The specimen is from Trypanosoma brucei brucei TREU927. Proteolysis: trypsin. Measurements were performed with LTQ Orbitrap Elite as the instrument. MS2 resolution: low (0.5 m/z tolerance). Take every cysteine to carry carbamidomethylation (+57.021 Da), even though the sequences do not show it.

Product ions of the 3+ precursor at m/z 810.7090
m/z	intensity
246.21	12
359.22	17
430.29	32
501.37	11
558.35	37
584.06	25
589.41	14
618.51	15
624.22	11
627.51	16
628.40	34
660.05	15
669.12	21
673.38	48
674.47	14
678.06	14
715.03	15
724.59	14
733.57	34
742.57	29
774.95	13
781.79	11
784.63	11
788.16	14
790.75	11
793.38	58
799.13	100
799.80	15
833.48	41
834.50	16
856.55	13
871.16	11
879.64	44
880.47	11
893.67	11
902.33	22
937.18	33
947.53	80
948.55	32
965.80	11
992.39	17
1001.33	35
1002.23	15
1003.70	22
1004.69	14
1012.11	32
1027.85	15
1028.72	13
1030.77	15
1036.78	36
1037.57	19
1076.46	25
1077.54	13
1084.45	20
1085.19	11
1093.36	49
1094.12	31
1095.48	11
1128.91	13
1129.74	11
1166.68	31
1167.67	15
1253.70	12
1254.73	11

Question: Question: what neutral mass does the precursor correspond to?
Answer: From (m/z − 1.00728) × 3 we get 2429.105 Da.

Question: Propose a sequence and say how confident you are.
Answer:
* AGLETRPMFYSTENCDGAAIAR [very strong]

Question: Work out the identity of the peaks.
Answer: 246.21 (y2), 359.22 (y3), 430.29 (y4), 501.37 (y5), 558.35 (y6), 584.06 (b10^2), 589.41 (y11^2), 618.51 (b11-18^2), 627.51 (b11^2), 628.40 (b6), 669.12 (b12-18^2), 673.38 (y7), 674.47 (y7+i), 678.06 (b12^2), 733.57 (b13-18^2), 742.57 (b13^2), 788.16 (y14^2), 833.48 (y8), 834.50 (y8+i), 856.55 (b8), 879.64 (b15^2), 937.18 (b16^2), 947.53 (y9), 948.55 (y9+i), 965.80 (b17^2), 1001.33 (b18^2), 1003.70 (b9), 1004.69 (b9+i), 1030.77 (y18^2), 1036.78 (b19^2), 1076.46 (y10), 1077.54 (y10+i), 1093.36 (b20^2), 1128.91 (b21^2), 1166.68 (b10), 1167.67 (b10+i), 1253.70 (b11), 1254.73 (b11+i)

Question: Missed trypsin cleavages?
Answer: Missed cleavages: none.